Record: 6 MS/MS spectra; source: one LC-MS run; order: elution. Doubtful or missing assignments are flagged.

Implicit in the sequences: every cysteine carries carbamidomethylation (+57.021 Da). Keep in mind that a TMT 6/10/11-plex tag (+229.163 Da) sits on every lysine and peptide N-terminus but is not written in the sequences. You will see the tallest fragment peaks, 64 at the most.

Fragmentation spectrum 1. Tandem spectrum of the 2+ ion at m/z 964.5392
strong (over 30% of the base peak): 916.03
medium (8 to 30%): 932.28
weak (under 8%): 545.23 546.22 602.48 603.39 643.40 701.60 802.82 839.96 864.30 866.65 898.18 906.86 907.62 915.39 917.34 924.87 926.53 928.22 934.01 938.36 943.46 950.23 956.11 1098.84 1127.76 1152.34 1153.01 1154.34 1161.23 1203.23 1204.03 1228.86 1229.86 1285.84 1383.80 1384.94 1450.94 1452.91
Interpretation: VTDGISKS[Phospho]PEK
Confidence: 0.85
Runners-up: VTDGIS[Phospho]KSPEK (prob. 0.05)
Formula: C73[13C]12H146N16[15N]3O28P
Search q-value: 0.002
Protein match: Microtubule-associated protein 2 (Map2, P20357)
Position in protein: 1532-1542
Measured neutral mass: 1927.064 Da
Interpreted peaks for the leading candidate: 916.03 is p-H3PO4++, 545.23 is b3, 643.40 is y8-H3PO4++, 1285.84 is y8-H3PO4, 546.22 is b3 13C

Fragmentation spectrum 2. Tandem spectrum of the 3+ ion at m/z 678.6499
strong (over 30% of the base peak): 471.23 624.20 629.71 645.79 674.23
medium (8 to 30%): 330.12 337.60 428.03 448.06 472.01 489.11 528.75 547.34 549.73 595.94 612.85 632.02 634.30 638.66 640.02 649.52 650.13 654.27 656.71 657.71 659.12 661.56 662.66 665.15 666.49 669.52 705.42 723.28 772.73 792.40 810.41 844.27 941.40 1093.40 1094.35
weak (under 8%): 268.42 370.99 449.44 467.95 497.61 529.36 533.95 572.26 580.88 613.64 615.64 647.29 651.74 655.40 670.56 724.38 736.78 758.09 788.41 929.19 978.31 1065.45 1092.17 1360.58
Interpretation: AS[Phospho]PSASPADPGLPEGSER
Confidence: 0.75
Runners-up: ASPSAS[Phospho]PADPGLPEGSER (prob. 0.10)
Protein match: Regulator of G-protein signaling 20 (Rgs20, Q9QZB1)
Position in protein: 12-29
Measured neutral mass: 2032.928 Da
Interpreted peaks for the leading candidate: 645.79 is p-H3PO4+++, 471.23 is y9++, 624.20 is b11++, 674.23 is y6, 612.85 is y12++, 656.71 is y13++, 1093.40 is b9, 448.06 is y4, 1094.35 is b9 13C, 337.60 is y6++, 792.40 is b6-H2O, 941.40 is y9, 528.75 is y10++, 844.27 is y8, 810.41 is b6, 595.94 is b10++, 634.30 is b4-H2O, 723.28 is b5, 632.02 is b12-H3PO4++, 978.31 is b8, 647.29 is y13-H2O++, 467.95 is b2, 1360.58 is b12

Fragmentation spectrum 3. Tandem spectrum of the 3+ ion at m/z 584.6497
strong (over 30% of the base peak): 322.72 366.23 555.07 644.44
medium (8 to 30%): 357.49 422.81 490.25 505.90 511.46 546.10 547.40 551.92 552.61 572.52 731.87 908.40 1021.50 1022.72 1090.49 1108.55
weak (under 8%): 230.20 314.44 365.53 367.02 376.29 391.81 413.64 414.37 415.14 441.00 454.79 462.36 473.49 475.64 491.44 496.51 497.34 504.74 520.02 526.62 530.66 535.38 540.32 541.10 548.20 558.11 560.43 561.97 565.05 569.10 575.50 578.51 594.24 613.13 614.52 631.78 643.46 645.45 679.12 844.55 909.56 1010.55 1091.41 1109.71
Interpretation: LDSS[Phospho]PVLSPGNK
Confidence: 0.80
Runners-up: LDS[Phospho]SPVLSPGNK (prob. 0.15)
Protein match: Misshapen-like kinase 1 (Mink1, Q9JM52)
Position in protein: 743-754
Measured neutral mass: 1750.927 Da
Interpreted peaks for the leading candidate: 322.72 is y4++, 366.23 is y5++, 644.44 is y4, 555.07 is b8++, 1021.50 is b7, 511.46 is b7++, 505.90 is b8-H3PO4++, 551.92 is p-H3PO4+++, 547.40 is y3, 908.40 is b6, 422.81 is y6++, 1090.49 is b8-H2O, 1108.55 is b8, 490.25 is y2, 454.79 is b6++, 376.29 is y1, 645.45 is y4 13C, 1091.41 is b8-H2O 13C, 909.56 is b6 13C, 462.36 is b7-H3PO4++, 1010.55 is b8-H3PO4, 844.55 is y6, 491.44 is y2 13C

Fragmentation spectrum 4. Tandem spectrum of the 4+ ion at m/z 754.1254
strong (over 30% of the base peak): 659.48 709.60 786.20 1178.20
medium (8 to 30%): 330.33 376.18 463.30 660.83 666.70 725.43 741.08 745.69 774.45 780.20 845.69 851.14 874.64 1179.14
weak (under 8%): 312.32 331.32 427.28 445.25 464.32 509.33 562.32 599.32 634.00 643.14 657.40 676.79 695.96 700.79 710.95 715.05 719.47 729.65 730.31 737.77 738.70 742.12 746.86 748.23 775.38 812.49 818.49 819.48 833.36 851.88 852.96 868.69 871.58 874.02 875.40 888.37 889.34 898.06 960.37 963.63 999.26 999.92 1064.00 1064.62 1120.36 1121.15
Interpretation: KAVS[Phospho]MHEVNMEMAENDPVSK
Confidence: 0.99
Formula: C116[13C]12H213N29[15N]3O42PS3
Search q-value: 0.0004
Measured neutral mass: 3012.472 Da
Interpreted peaks: 786.20 is y18+++, 659.48 is y4, 1178.20 is b16++, 709.60 is b14+++, 463.30 is y2, 666.70 is b13+++ or y10-NH3++, 851.14 is b18+++, 376.18 is y1, 774.45 is y5, 963.63 is b12++, 562.32 is y3, 898.06 is b11++, 888.37 is y6, 464.32 is y2 13C, 775.38 is y5 13C

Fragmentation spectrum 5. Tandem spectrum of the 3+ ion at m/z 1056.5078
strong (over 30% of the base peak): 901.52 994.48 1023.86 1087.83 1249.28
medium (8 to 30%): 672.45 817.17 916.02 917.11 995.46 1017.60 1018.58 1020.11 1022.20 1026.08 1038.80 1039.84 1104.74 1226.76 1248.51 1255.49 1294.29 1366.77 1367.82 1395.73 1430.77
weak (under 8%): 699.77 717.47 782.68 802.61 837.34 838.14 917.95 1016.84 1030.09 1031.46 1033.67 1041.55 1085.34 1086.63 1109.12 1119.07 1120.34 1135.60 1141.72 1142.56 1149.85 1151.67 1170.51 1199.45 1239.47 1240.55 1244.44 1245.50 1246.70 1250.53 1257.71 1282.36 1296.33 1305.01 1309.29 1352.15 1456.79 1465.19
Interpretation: RSSAGSLES[Phospho]NVEFQPFQPPQPPVLCS
Confidence: 0.75
Runners-up: RSSAGS[Phospho]LESNVEFQPFQPPQPPVLCS (prob. 0.10)
Protein match: IQ motif and SEC7 domain-containing protein 1 (Iqsec1, Q8R0S2)
Position in protein: 936-961
Measured neutral mass: 3166.502 Da
Interpreted peaks for the leading candidate: 1087.83 is b17++, 994.48 is y9, 901.52 is b14++, 672.45 is y6, 995.46 is y9 13C, 1017.60 is b8, 1367.82 is y12 13C, 1248.51 is b21-H3PO4++ or b20++, 1366.77 is y12, 1104.74 is y10-H2O, 1038.80 is b17-H3PO4++, 1135.60 is b19-H3PO4++, 1086.63 is b9-H3PO4

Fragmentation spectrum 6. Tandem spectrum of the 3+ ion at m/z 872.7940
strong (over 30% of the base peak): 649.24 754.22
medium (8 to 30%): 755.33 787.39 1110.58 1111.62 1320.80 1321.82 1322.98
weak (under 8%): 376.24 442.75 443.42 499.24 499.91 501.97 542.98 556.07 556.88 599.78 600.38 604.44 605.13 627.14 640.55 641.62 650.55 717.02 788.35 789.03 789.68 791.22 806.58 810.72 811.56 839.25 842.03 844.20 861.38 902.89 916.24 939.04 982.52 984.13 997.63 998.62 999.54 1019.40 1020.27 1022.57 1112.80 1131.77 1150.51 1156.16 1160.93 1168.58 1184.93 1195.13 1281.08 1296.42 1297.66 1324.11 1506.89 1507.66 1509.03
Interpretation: MESPIPILPLPT[Phospho]PDAETEK
Confidence: 0.70
Runners-up: MESPIPILPLPTPDAET[Phospho]EK (prob. 0.15)
Measured neutral mass: 2615.360 Da
Interpreted peaks for the leading candidate: 649.24 is y9++, 754.22 is y11++, 1320.80 is b10, 1110.58 is b8, 787.39 is b5, 997.63 is b7, 1296.42 is y9, 599.78 is y9-H3PO4++, 998.62 is b7 13C, 604.44 is b9++, 376.24 is y1

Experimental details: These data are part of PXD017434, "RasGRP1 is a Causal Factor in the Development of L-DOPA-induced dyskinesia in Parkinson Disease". The sample analysed here came from Mus musculus. The study asks how striatal RasGRP1 contributes to L-DOPA-induced dyskinesia in a 6-hydroxydopamine lesioned mouse model of Parkinson disease. Striatum from wild type and RasGRP1 knockout mice treated with L-DOPA was analysed by TMT-labelled phosphoproteomics, with both genotypes multiplexed in each plex. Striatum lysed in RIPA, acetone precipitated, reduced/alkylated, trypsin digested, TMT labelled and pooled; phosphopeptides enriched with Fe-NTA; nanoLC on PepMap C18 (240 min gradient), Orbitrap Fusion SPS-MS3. Experimental condition: material: striatum; treatment: L-DOPA; extract: phosphopeptide enrichment (Fe-NTA). The protease used was trypsin. MS instrument: Orbitrap Fusion | fragmentation: CID. Fragment m/z values are accurate only to about 0.5.